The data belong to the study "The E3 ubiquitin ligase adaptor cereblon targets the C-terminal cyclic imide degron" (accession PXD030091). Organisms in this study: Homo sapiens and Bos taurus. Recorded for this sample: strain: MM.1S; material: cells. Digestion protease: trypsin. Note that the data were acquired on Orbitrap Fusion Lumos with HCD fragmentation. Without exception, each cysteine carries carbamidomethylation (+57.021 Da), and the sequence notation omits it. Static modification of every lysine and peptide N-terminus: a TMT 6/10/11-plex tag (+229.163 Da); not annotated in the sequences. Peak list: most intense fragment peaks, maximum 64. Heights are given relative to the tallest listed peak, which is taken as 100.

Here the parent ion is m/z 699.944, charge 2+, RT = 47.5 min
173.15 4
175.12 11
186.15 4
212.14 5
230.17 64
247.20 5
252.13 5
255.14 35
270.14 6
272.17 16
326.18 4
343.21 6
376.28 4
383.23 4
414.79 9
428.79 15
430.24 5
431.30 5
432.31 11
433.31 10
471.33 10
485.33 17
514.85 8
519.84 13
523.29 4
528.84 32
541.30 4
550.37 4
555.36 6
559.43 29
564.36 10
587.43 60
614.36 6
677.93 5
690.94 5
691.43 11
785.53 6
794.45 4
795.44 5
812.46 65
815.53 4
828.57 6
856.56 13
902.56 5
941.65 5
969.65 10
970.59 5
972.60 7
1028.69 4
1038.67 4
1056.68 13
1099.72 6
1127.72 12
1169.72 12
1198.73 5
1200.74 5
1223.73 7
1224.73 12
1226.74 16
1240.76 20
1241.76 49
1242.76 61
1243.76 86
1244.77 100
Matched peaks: 175.12 -> y1, 230.17 -> cleaved tag, 252.13 -> internal-PTA-H2O, 255.14 -> y2-NH3, 270.14 -> internal-PTA, 272.17 -> y2, 326.18 -> y3-NH3, 343.21 -> y3, 383.23 -> internal-PTAL, 428.79 -> b4++, 430.24 -> y4, 485.33 -> b5++, 519.84 -> b6-H2O++, 528.84 -> b6++, 541.30 -> internal-PTALSA, 555.36 -> b7-H2O++, 559.43 -> a1, 564.36 -> b7++, 587.43 -> b1, 614.36 -> y6, 690.94 -> p-H2O++, 691.43 -> p-NH3++, 785.53 -> b3, 794.45 -> y8-H2O, 795.44 -> y8-NH3, 812.46 -> y8, 828.57 -> a4, 856.56 -> b4, 941.65 -> a5, 969.65 -> b5, 1028.69 -> a6, 1038.67 -> b6-H2O, 1056.68 -> b6, 1099.72 -> a7, 1127.72 -> b7
Interpretation: KPTALSAPR
Reliability: 99%
Lower-ranked matches: none close
Mods: only the fixed ones
Molecular formula: C57[13C]8H113N15[15N]2O16
Calculated monoisotopic mass: 1397.8760 Da
Explained intensity: 52%
Bonds covered: 7 of 8
Protein match: MOB kinase activator 3A (MOB3A, Q96BX8)
Measured neutral mass: 1397.873 Da
Order not fixed by the main ion series: P2-T3